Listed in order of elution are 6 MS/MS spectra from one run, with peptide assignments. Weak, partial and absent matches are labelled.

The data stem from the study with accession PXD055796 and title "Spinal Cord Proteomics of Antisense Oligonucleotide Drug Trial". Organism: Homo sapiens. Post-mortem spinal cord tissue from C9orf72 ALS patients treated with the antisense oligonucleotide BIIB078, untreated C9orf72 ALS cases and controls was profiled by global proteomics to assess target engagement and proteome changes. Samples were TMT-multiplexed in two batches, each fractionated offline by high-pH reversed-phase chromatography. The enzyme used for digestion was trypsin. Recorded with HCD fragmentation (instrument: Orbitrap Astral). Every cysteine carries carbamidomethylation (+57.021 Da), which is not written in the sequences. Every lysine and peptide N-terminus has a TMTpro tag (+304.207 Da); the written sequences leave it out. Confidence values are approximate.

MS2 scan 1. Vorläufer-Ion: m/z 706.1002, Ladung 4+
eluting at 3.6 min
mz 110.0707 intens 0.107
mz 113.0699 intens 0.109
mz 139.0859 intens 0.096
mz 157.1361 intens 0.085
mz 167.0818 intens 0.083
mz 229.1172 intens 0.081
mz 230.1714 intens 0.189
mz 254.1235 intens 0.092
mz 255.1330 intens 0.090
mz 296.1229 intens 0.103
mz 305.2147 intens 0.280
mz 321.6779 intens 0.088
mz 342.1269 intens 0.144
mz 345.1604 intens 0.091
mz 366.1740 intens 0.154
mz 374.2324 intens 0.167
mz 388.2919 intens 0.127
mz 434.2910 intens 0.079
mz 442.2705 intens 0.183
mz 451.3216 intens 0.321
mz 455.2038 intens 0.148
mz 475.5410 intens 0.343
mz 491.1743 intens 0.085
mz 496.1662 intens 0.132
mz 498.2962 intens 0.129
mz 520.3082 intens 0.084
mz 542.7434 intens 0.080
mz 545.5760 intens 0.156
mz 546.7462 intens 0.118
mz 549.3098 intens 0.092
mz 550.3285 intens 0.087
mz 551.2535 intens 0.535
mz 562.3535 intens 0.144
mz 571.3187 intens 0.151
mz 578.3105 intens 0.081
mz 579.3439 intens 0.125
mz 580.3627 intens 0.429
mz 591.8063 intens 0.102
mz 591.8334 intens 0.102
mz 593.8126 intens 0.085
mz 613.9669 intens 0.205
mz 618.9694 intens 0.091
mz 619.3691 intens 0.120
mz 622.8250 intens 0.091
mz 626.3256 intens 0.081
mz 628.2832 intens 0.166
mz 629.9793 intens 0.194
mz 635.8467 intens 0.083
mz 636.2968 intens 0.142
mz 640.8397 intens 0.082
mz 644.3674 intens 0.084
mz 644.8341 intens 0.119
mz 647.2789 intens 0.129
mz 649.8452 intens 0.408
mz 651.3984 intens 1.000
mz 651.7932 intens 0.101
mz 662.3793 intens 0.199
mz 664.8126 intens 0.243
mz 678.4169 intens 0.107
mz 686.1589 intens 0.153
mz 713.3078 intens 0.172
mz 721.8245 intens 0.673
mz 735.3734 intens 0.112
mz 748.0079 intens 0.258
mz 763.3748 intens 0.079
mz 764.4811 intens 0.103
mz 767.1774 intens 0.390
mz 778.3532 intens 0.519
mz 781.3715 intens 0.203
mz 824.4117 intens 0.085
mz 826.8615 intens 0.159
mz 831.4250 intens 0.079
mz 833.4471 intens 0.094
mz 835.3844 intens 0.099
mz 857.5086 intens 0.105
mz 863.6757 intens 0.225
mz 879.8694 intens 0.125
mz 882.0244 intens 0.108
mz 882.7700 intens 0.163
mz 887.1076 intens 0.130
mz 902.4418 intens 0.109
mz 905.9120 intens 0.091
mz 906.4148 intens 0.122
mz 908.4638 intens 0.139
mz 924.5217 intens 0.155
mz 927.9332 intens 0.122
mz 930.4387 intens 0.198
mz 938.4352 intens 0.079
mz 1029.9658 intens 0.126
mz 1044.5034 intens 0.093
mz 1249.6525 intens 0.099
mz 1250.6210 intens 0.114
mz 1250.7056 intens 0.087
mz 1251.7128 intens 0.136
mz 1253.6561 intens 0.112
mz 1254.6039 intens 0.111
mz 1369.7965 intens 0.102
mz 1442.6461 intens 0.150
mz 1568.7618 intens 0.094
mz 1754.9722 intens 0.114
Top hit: HECQANGPEDLN(+0.98)RACIAEK, probability 85%
Matched intensity: 41%
Protein match: Destrin (DSTN, P60981)
Measured neutral mass: 2820.372 Da
Assigned peaks: 651.3984: y3, 721.8245: b10^2, 551.2535: b7^2, 778.3532: b11^2, 580.3627: y2, 451.3216: y1, 305.2147: tag ion, 748.0079: b17^3, 930.4387: b5, 442.2705: b1, 713.3078: b10-NH3^2, 374.2324: y4-NH3^2, 826.8615: b12-H2O^2, 924.5217: y5, 366.1740: b3^2, 571.3187: b2, 1442.6461: b10, 342.1269: int(PED), 562.3535: y2-H2O, 902.4418: a5, 110.0707: imm. H, 764.4811: y4, 1249.6525: y8-NH3, 1044.5034: b6, 345.1604: int(ACI), 542.7434: b7-NH3^2, 434.2910: y1-NH3

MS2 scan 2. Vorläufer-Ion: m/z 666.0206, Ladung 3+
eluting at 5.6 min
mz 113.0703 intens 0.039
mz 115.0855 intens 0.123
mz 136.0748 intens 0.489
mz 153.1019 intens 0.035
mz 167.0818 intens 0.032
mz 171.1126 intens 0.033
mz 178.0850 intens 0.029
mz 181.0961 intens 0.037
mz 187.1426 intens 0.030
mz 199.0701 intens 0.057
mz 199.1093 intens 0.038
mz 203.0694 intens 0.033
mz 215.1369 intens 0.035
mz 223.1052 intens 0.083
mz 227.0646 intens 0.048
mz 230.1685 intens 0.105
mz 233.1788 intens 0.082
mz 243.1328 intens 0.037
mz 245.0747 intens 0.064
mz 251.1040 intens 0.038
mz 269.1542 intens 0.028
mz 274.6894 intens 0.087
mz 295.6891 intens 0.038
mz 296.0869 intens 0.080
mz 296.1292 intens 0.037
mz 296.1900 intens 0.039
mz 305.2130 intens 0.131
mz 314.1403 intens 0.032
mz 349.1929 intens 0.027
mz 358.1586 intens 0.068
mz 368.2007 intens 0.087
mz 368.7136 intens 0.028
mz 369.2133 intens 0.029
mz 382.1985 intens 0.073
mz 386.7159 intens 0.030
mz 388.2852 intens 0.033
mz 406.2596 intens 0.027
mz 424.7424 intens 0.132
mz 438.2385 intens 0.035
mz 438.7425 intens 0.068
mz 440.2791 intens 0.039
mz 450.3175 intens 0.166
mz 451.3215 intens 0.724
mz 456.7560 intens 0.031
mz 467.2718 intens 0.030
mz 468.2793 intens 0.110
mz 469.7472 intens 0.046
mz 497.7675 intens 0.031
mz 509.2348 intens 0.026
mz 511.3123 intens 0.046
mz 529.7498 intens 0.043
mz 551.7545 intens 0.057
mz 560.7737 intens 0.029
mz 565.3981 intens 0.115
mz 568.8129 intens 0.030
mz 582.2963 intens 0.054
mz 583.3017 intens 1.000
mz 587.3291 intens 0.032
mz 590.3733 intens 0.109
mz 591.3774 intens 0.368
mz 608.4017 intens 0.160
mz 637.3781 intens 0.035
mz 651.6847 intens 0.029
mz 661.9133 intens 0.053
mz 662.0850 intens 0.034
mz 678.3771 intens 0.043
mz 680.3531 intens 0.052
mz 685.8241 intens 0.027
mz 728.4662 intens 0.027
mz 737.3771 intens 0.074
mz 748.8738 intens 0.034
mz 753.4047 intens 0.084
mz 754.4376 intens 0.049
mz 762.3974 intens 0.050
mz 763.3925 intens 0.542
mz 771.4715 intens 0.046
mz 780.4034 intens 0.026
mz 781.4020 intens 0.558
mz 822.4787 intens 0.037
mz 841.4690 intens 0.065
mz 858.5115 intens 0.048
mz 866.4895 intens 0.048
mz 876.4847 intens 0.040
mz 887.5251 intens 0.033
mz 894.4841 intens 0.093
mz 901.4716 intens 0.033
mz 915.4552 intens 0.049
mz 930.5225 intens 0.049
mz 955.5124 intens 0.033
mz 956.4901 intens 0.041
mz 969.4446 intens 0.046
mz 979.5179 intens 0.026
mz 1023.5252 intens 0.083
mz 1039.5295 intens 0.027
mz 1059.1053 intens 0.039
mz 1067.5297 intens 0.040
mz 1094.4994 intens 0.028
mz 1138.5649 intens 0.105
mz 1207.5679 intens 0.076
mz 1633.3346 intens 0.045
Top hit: YDPTIEDSYR(+0.98)K, probability 90%
Matched intensity: 62%
Measured neutral mass: 1995.040 Da
Assigned peaks: 583.3017: b2, 451.3215: y1, 781.4020: b4, 763.3925: b4-H2O, 136.0748: imm. Y, 591.3774: y2-NH3, 608.4017: y2, 305.2130: tag ion, 468.2793: b1, 1138.5649: b7, 894.4841: b5, 753.4047: a4, 1023.5252: b6, 223.1052: int(SY-CO), 1207.5679: b8-H2O, 358.1586: int(IED), 841.4690: y4-NH3, 245.0747: int(ED), 680.3531: b3, 754.4376: y3-NH3, 866.4895: a5, 227.0646: int(ED-H2O), 771.4715: y3, 956.4901: y5-NH3, 876.4847: b5-H2O, 440.2791: a1, 296.1900: y2-NH3^2, 251.1040: int(SY), 243.1328: int(IE), 215.1369: int(TI), 955.5124: y5-H2O, 187.1426: int(TI-CO)

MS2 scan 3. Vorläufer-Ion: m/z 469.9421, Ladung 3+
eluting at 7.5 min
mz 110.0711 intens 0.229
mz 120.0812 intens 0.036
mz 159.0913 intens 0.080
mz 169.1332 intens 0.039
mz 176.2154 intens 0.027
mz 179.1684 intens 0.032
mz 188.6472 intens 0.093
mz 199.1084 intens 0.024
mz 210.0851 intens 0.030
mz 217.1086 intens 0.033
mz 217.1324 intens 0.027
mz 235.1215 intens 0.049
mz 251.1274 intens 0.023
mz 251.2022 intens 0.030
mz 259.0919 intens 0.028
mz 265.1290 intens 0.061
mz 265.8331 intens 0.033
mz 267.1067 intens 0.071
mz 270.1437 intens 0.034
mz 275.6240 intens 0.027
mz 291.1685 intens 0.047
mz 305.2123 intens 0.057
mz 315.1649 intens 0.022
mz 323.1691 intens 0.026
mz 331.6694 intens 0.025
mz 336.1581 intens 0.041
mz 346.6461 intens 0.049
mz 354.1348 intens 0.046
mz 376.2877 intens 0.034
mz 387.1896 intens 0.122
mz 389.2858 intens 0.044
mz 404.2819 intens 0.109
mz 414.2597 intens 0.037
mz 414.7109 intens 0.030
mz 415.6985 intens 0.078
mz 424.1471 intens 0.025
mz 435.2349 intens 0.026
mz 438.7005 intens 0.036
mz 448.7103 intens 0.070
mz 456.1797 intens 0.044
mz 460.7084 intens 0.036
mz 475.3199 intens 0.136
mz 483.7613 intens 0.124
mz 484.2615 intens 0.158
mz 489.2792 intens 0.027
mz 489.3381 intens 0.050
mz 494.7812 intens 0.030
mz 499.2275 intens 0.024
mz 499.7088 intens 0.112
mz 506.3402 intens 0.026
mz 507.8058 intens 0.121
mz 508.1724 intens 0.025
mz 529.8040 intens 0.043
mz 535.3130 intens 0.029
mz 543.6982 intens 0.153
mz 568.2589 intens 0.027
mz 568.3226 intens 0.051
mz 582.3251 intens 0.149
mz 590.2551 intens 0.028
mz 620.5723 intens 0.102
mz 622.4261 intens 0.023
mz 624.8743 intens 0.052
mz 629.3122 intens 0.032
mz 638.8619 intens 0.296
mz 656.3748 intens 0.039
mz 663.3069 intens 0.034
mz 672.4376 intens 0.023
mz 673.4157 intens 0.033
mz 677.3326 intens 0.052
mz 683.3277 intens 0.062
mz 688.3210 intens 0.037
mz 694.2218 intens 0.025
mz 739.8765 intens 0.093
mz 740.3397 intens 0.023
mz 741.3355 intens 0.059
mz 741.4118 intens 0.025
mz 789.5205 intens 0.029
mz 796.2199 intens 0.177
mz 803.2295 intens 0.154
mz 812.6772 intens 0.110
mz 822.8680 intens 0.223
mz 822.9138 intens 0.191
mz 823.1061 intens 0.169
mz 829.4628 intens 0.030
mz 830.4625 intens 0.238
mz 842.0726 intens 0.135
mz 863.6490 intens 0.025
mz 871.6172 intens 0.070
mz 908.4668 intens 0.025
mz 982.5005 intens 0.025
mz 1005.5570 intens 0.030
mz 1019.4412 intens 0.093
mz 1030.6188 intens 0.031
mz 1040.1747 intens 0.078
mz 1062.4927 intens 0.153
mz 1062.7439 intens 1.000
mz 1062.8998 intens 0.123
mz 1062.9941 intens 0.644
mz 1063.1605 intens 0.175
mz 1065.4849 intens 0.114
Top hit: VAPEEHPVLL, probability 95%
Matched intensity: 17%
Measured neutral mass: 1406.804 Da
Assigned peaks: 638.8619: b9^2, 830.4625: b5, 110.0711: imm. H, 484.2615: b6^2, 582.3251: b8^2, 475.3199: b2, 404.2819: b1, 305.2123: tag ion, 376.2877: a1

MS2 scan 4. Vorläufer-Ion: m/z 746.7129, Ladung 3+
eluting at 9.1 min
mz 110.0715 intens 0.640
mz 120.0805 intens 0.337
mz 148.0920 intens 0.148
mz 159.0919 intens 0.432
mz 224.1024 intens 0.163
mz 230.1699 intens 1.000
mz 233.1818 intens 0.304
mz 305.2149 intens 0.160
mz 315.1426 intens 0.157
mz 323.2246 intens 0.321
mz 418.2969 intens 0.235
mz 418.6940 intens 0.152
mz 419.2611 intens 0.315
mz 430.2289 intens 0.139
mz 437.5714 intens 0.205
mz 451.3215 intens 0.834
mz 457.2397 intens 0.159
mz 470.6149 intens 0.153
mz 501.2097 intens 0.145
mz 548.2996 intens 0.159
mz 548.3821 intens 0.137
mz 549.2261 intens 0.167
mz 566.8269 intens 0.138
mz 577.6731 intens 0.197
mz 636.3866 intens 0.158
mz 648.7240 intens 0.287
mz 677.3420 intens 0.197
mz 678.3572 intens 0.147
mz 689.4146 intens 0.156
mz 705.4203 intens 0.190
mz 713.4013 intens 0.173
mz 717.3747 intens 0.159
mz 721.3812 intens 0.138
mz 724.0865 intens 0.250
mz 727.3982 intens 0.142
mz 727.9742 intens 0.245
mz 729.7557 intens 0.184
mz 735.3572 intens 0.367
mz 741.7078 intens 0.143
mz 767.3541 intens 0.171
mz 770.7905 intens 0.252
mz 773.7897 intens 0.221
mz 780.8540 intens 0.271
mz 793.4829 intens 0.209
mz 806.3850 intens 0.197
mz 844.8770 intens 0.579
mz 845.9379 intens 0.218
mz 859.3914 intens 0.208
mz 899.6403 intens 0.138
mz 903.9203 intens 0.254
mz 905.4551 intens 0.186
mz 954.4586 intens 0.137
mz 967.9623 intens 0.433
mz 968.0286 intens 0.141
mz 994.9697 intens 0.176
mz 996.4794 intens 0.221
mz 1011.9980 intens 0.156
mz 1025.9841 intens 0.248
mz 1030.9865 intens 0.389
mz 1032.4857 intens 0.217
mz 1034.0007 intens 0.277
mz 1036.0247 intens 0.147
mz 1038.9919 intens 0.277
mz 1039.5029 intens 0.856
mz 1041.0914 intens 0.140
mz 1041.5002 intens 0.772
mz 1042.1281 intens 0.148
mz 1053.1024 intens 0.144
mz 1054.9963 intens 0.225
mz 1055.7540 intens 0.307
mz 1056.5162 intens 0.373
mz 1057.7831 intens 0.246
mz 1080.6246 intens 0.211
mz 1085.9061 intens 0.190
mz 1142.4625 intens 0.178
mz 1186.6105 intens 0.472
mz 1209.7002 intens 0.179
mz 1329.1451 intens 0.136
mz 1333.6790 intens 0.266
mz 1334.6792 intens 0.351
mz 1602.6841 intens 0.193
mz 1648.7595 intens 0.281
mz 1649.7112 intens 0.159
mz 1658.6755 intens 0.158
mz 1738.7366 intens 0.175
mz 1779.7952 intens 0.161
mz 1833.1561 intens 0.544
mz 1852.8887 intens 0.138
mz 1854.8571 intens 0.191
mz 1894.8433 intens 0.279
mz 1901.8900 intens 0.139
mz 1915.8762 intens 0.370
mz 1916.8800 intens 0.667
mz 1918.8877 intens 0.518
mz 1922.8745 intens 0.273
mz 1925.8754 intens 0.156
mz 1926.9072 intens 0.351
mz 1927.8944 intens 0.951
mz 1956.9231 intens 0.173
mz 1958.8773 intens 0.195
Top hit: NEEEVFAWNNEVK + a sodium ion in place of a proton (+21.982 Da) (site open), probability 40%
Measured neutral mass: 2237.117 Da
Assigned peaks: 451.3215: y1, 1186.6105: y7, 159.0919: imm. W, 1334.6792: y8+i, 120.0805: imm. F, 419.2611: b1, 1333.6790: y8, 845.9379: y11^2, 677.3420: b3, 806.3850: b4, 905.4551: b5, 305.2149: tag ion, 548.2996: b2

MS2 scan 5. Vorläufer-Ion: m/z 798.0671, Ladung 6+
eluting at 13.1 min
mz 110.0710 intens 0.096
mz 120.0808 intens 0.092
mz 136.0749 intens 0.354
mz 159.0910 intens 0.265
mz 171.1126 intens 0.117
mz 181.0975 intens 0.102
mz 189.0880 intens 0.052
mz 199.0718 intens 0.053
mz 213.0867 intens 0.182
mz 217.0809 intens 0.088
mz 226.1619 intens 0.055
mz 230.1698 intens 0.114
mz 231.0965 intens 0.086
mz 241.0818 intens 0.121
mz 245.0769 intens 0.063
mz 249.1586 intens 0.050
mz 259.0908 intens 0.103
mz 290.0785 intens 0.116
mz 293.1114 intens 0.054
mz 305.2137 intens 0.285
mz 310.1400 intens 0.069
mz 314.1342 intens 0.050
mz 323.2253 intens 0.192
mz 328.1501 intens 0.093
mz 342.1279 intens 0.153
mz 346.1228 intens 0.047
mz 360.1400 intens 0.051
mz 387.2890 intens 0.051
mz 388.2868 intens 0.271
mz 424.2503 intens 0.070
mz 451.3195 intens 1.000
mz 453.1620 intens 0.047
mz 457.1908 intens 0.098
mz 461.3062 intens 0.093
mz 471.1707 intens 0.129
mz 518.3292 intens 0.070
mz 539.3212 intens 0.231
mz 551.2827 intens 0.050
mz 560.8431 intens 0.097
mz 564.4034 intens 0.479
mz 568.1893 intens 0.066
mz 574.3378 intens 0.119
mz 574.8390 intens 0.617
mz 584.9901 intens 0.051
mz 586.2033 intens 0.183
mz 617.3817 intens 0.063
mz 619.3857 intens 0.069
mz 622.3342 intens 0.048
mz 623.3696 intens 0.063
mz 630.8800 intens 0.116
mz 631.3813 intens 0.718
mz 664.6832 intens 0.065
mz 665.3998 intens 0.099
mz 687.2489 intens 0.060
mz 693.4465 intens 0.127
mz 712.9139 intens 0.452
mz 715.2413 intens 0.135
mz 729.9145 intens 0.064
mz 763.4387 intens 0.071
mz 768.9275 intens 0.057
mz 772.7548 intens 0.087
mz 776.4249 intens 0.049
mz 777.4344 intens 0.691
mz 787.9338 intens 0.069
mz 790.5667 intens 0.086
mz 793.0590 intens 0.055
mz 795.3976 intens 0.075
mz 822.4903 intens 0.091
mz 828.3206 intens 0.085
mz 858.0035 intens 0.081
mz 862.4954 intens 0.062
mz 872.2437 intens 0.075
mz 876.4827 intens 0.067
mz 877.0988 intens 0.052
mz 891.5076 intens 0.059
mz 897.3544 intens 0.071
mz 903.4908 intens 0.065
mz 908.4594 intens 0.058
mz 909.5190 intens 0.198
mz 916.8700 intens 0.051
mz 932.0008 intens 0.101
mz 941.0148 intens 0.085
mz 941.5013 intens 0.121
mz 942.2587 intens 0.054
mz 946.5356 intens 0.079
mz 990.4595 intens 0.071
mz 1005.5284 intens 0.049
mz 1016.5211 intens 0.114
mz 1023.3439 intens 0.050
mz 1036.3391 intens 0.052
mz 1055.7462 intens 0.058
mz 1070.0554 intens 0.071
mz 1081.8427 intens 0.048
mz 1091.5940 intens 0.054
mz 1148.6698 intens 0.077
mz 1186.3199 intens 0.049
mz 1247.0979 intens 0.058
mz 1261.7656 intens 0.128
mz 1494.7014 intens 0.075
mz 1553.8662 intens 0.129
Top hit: RFEIINAIYEPTEEECEWKPDEEDEISEELK picked at isotope +1, probability 90%
Matched intensity: 65%
Protein match: Nucleosome assembly protein 1-like 1 (NAP1L1, P55209)
Measured neutral mass: 4782.359 Da (M+1 peak)
Assigned peaks: 451.3195: y1, 631.3813: b8^2, 777.4344: b10^2, 574.8390: b7^2, 564.4034: y2, 712.9139: b9^2, 136.0749: imm. Y, 305.2137: tag ion, 159.0910: imm. W, 539.3212: b6^2, 909.5190: y5, 213.0867: int(PD), 342.1279: int(PDE), 715.2413: int(PDEEDE), 471.1707: int(PDEE), 1553.8662: b10, 1261.7656: b8, 693.4465: y3, 241.0818: int(EE-H2O), 290.0785: int(EC), 259.0908: int(EE), 932.0008: b13-H2O^2, 457.1908: int(EPTE), 328.1501: int(EPT), 120.0808: imm. F, 822.4903: y4, 217.0809: int(SE), 231.0965: int(TE), 941.0148: b13^2, 1148.6698: b7, 1070.0554: b15^2, 310.1400: int(EPT-H2O), 619.3857: int(WK), 876.4827: b12^2, 245.0769: int(DE), 891.5076: y5-H2O, 908.4594: int(CEWK), 768.9275: b10-NH3^2, 226.1619: y1^2, 293.1114: int(YE), 199.0718: int(SE-H2O), 189.0880: int(SE-CO), 360.1400: int(TEE), 1005.5284: b14^2, 346.1228: int(SEE)

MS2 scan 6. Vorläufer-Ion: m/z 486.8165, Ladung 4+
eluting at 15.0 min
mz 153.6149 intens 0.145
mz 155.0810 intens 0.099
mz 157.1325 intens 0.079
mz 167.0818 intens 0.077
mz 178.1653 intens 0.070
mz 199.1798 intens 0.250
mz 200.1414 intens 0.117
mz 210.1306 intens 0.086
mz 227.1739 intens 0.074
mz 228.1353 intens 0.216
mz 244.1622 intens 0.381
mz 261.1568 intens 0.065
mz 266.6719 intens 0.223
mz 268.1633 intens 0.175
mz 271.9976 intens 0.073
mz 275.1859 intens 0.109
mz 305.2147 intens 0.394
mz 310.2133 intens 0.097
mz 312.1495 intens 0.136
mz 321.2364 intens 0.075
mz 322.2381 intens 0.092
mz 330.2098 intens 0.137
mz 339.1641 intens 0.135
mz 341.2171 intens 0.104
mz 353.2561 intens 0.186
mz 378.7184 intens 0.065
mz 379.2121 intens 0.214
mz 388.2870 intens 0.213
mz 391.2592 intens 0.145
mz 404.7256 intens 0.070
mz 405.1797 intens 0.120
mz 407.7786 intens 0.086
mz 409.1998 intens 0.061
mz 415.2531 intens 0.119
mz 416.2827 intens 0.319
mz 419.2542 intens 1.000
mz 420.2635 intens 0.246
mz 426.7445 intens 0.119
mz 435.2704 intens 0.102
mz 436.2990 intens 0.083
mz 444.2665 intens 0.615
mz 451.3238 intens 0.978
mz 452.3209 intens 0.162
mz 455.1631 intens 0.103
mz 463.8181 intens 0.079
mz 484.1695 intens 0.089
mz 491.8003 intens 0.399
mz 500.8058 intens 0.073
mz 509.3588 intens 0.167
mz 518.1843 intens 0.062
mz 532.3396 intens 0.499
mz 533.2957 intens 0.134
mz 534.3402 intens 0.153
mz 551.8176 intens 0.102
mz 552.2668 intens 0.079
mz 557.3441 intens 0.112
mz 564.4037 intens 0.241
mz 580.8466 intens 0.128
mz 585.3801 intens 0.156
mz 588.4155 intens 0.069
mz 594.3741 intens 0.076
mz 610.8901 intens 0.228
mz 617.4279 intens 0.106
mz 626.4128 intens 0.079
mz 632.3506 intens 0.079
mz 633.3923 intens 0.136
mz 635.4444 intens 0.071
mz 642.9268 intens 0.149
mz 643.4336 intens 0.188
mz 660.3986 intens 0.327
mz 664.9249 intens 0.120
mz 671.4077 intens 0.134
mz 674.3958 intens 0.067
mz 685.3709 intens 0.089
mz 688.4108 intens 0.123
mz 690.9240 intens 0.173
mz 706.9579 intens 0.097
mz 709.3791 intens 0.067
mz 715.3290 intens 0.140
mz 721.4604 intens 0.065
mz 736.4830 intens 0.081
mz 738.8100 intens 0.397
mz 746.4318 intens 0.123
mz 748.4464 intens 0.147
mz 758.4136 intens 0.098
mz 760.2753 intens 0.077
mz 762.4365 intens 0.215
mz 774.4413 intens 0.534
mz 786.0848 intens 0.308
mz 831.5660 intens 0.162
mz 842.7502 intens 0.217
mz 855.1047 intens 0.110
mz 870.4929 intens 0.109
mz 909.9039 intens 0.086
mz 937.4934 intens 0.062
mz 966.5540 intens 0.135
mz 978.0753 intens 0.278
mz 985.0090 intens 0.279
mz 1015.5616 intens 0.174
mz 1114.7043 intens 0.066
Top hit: NLQNLLILT(-18.01)AIK, probability 75%
Measured neutral mass: 1943.237 Da
Assigned peaks: 419.2542: b1, 451.3238: y1, 774.4413: b4, 532.3396: b2, 305.2147: tag ion, 660.3986: b3, 416.2827: y5^2, 564.4037: y2, 643.4336: y9^2+i, 268.1633: int(LT(-18.01)A), 831.5660: y5, 642.9268: y9^2, 391.2592: a1, 870.4929: b5-NH3, 617.4279: y3-H2O, 341.2171: int(NLL), 310.2133: int(ILT(-18.01)), 706.9579: y10^2, 407.7786: y5-NH3^2, 463.8181: y6-H2O^2, 635.4444: y3